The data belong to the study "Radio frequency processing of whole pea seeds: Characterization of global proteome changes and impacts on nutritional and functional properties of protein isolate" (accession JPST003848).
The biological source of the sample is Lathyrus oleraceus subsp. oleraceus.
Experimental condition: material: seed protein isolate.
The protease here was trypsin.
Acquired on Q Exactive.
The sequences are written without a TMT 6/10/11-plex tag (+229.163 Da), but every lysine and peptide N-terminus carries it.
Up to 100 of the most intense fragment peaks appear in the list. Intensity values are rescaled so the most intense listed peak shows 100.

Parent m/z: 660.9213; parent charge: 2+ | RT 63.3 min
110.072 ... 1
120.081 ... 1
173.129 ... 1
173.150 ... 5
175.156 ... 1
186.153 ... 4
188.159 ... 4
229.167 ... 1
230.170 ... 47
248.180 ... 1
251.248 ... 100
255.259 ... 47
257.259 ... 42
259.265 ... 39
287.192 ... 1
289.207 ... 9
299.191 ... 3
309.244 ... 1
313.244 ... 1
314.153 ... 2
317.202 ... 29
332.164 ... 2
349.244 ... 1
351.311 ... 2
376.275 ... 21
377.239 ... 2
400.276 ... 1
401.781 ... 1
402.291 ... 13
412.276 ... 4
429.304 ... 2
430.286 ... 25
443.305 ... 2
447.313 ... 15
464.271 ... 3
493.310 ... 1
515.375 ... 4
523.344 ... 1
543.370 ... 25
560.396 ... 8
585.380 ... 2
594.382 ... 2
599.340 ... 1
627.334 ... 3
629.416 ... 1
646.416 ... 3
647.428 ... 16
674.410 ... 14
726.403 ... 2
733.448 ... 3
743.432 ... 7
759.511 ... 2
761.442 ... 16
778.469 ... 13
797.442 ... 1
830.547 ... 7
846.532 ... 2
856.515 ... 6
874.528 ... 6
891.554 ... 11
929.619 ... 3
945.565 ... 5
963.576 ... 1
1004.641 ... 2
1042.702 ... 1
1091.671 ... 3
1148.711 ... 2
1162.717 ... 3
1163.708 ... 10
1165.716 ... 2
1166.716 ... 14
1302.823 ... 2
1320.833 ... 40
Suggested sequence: SILMSLAK - 0.99
Chemical formula: C54[13C]8H111N11[15N]2O15S | Monoisotopic mass: 1319.8252 Da | Matched intensity: 51% | Bond coverage: 7 of 7 | Protein: Water stress and hypersensitive response domain-containing protein (KIW84_045346, A0A9D5AWM0) | Location: 99-106 | Organism: Pisum sativum | Observed mass: 1319.828 Da | Residues whose order the peaks leave open: none
Ion assignments: 230.170 -> cleaved tag, 1320.833 -> prec+, 317.202 -> b1+, 543.370 -> b3+, 430.286 -> b2+, 376.275 -> y1+, 647.428 -> y4+, 761.442 -> b5+, 447.313 -> y2+, 674.410 -> b4+, 778.469 -> y5+, 402.291 -> a2+, 891.554 -> y6+, 289.207 -> a1+, 560.396 -> y3+, 743.432 -> b5-H2O+, 874.528 -> b6+, 856.515 -> b6-H2O+, 945.565 -> b7+, 515.375 -> a3+, 412.276 -> b2-H2O+, 646.416 -> a4+, 733.448 -> a5+, 846.532 -> a6+, 1004.641 -> y7+, 429.304 -> y2-H2O+, 332.164 -> internal LMS, 314.153 -> internal LMS-H2O, 629.416 -> y4-H2O+